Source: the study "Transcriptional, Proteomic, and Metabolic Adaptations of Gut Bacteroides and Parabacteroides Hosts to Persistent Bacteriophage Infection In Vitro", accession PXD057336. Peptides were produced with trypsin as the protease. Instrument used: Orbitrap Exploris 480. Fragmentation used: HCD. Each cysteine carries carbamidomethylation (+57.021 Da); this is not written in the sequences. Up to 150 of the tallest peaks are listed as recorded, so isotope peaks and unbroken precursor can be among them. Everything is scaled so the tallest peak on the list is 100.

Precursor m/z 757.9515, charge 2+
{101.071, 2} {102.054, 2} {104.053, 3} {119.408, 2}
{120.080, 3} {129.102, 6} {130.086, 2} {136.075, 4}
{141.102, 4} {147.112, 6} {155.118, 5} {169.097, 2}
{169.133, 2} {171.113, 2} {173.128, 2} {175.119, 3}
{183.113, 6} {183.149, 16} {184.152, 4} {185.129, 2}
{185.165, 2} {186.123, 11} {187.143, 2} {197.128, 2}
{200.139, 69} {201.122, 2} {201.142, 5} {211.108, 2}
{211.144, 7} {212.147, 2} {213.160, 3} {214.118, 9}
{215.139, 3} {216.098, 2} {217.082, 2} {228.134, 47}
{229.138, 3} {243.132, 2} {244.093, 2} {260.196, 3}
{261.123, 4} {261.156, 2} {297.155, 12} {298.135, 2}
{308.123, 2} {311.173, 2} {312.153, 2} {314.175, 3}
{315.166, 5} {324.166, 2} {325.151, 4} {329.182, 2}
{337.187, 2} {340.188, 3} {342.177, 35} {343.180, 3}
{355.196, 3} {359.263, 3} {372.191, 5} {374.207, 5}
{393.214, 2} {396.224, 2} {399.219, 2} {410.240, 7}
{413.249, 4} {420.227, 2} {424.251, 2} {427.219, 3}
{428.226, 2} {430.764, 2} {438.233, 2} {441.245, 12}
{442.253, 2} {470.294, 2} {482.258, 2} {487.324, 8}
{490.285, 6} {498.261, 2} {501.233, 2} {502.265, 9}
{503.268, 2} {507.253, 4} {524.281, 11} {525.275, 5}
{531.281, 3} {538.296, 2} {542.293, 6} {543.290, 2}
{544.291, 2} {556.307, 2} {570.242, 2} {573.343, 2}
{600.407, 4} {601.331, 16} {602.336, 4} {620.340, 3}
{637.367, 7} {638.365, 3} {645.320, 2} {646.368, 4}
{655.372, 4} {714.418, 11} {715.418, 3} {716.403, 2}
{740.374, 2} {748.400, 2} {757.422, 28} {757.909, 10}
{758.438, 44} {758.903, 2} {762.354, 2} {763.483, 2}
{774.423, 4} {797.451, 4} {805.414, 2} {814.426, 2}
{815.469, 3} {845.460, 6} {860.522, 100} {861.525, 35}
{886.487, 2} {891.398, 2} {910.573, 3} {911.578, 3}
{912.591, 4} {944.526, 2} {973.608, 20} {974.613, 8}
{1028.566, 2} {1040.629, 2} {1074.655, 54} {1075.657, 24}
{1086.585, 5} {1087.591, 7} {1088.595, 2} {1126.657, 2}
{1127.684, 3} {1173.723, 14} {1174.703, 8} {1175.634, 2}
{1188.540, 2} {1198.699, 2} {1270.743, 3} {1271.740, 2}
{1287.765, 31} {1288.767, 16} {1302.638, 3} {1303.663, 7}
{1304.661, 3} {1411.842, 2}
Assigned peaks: [(147.112, "y1 +K"), (260.196, "y2 +I"), (359.263, "y3 +V"), (487.324, "y4 +Q"), (600.407, "y5 +I"), (860.522, "y7 +PY"), (430.764, "y7++"), (973.608, "y8 +I"), (1074.655, "y9 +T"), (1173.723, "y10 +V"), (1287.765, "y11 +N"), (228.134, "b2 +NI"), (342.177, "b3 +N"), (441.245, "b4 +V"), (542.293, "b5 +T"), (655.372, "b6 +I"), (129.102, "y1-H2O"), (130.086, "y1-NH3"), (470.294, "y4-NH3"), (1270.743, "y11-NH3"), (211.108, "b2-NH3"), (324.166, "b3-H2O"), (325.151, "b3-NH3"), (524.281, "b5-H2O"), (637.367, "b6-H2O"), (200.139, "a2"), (413.249, "a4"), (173.128, "int VT-CO"), (183.113, "int VT-H2O"), (183.149, "int IP-CO"), (185.165, "int VI-CO"), (186.123, "int NV-CO"), (187.143, "int TI-CO"), (197.128, "int TI-H2O"), (201.122, "int VT"), (211.144, "int IP"), (213.160, "int VI"), (214.118, "int NV"), (215.139, "int TI"), (261.123, "int PY"), (297.155, "int NVT-H2O"), (315.166, "int NVT"), (374.207, "int IPY"), (502.265, "int PYIQ"), (601.331, "int PYIQV"), (714.418, "int PYIQVI"), (101.071, "Q immonium"), (136.075, "Y immonium"), (184.152, "int IP-CO isotope"), (201.142, "a2 isotope"), (212.147, "int IP isotope"), (229.138, "b2 isotope"), (343.180, "b3 isotope"), (442.253, "b4 isotope"), (503.268, "int PYIQ isotope"), (602.336, "int PYIQV isotope"), (638.365, "b6-H2O isotope"), (715.418, "int PYIQVI isotope"), (861.525, "y7 isotope"), (974.613, "y8 isotope"), (1075.657, "y9 isotope"), (1271.740, "y11-NH3 isotope"), (1288.767, "y11 isotope")]
Proposed peptide: NINVTIPYIQVIK
Estimated confidence: 0.99
Formula: C71H119N17O19; Theoretical neutral mass: 1513.8868 Da; Intensity explained: 69%; Bonds covered: 10 of 12; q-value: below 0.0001; Measured neutral mass: 1513.888 Da; Stretches of unproven order: N1-I2, P7-Y8
Likely interfering peptide: LAEVSNSIIDQCVAQGVPFAR (3+), giving y1 175.119, b2 185.129, y6 646.368, y7 774.423, b8 814.426, y8 845.460, y9 944.526